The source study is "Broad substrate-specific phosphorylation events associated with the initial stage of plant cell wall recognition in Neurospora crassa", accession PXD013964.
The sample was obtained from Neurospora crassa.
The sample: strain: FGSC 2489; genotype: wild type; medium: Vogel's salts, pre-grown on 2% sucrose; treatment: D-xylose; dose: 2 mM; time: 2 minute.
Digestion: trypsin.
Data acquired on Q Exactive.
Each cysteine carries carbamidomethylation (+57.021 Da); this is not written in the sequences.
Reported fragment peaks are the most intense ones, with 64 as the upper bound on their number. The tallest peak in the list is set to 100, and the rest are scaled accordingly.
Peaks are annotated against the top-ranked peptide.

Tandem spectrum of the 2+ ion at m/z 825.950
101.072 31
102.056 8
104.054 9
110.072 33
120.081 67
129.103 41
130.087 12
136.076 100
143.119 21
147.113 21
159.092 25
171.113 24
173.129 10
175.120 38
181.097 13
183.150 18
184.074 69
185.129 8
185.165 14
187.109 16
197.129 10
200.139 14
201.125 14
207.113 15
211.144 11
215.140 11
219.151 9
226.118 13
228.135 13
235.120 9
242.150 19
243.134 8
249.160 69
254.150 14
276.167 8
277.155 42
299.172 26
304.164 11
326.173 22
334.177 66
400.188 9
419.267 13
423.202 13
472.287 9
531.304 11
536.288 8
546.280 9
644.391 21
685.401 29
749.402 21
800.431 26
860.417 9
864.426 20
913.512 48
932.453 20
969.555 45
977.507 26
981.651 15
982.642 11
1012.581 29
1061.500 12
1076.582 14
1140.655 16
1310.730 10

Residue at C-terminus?
That is arginine (R).

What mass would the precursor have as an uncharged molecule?
It comes to 1649.885 Da, via (m/z − 1.00728) × 2.

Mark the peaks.
101.072,immonium Q
104.054,immonium M
136.076,immonium Y
175.120,y_1
249.160,a_2
276.167,y_2
277.155,b_2
299.172,int(GLQ)
334.177,b_3
423.202,y_3
472.287,y_4-CH4SO
536.288,y_4
685.401,y_6-CH4SO
749.402,y_6
800.431,y_7-CH4SO
864.426,y_7
913.512,y_8-CH4SO
977.507,y_8
1012.581,y_9-CH4SO
1076.582,y_9

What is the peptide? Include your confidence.
* YLGLQVLDNVIM[+15.9949]TR (prob. 99%)

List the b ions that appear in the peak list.
b2 and b3.

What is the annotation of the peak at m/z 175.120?
m/z 175.120 = y_1; the last residue (R), charge 1+.

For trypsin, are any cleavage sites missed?
None present.

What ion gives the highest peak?
The peak at m/z 136.076 comes from immonium Y, that is, the immonium ion of tyrosine.